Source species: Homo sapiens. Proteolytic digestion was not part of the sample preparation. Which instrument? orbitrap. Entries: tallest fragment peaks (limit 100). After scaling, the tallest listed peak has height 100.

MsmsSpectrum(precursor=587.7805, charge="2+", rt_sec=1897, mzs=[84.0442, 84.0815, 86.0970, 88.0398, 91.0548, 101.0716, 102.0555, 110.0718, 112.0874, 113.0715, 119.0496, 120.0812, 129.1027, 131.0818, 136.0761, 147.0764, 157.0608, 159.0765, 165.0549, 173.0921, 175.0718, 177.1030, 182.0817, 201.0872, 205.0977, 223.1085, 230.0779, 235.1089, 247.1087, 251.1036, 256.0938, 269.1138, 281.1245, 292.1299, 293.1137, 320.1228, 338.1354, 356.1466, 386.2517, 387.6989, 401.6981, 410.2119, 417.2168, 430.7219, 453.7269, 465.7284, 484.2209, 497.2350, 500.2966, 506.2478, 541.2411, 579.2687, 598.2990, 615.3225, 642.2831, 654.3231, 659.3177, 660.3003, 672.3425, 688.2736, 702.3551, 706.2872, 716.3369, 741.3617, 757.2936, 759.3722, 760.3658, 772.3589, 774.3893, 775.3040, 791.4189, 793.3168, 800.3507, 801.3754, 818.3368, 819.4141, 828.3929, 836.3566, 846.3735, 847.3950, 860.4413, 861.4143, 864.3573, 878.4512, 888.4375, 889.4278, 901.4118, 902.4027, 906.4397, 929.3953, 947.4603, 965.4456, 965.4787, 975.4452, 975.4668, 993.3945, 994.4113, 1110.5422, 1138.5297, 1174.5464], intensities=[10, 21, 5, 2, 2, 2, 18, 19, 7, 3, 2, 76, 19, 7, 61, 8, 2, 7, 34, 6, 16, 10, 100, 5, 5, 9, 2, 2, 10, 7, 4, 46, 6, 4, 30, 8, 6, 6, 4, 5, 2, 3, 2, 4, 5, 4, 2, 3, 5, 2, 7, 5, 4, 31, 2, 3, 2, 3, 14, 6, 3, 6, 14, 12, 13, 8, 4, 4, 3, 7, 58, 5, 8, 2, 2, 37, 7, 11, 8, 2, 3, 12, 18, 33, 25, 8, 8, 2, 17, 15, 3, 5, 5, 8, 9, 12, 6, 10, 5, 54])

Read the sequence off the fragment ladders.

A precursor at m/z 587.7805 with charge 2+ means a neutral mass of 1173.546 Da.

y ladder from the C-terminus, baseline water + proton = 19.018:
y1 182.0817: +163.0639 = Y
y2 269.1138: +87.0321 = S
y3 356.1466: +87.0328 = S
Interval from the last y ion to the full peptide (MH+): 818.41 = unidentified residues

b ladder, read from the N-terminal end, beginning with a proton (1.007):
b(n) 386.2517: +385.2444 = unidentified residues
b(n) 500.2966: +114.0449 = N
b(n) 615.3225: +115.0259 = D
b(n) 672.3425: +57.0200 = G
b(n) 819.4141: +147.0716 = F
b(n) 906.4397: +87.0256 = S
From the final b ion to the full peptide (MH+, water subtracted): 250.10 = tentatively S + Y, order unknown

Result: [385.2444 Da]NDGFSSY, incomplete where a mass is shown.

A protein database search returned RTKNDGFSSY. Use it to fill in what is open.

The gap of 385.2444 is RTK, calculated 385.244.
Whole peptide: calculated 1173.541 Da, measured 1173.546.

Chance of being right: 99%
Labelled peaks:
182.0817,y1
269.1138,y2
356.1466,y3
386.2517,b3
500.2966,b4
615.3225,b5
672.3425,b6
819.4141,b7
410.2119,b7 2+
906.4397,b8
453.7269,b8 2+
251.1036,y2-H2O
338.1354,y3-H2O
598.2990,b5-NH3
401.6981,b7-NH3 2+
888.4375,b8-H2O
975.4668,b9-H2O
791.4189,a7
878.4512,a8
579.2687,p-NH3 2+
1174.5464,p
147.0764,internal SS-CO
157.0608,internal SS-H2O
175.0718,internal SS
177.1030,internal GF-CO
205.0977,internal GF
230.0779,internal ND
235.1089,internal FS
292.1299,internal GFS
320.1228,internal DGF
84.0815,imm(K-NH3)
88.0398,imm(D)
112.0874,imm(R-NH3)
120.0812,imm(F)
136.0761,imm(Y)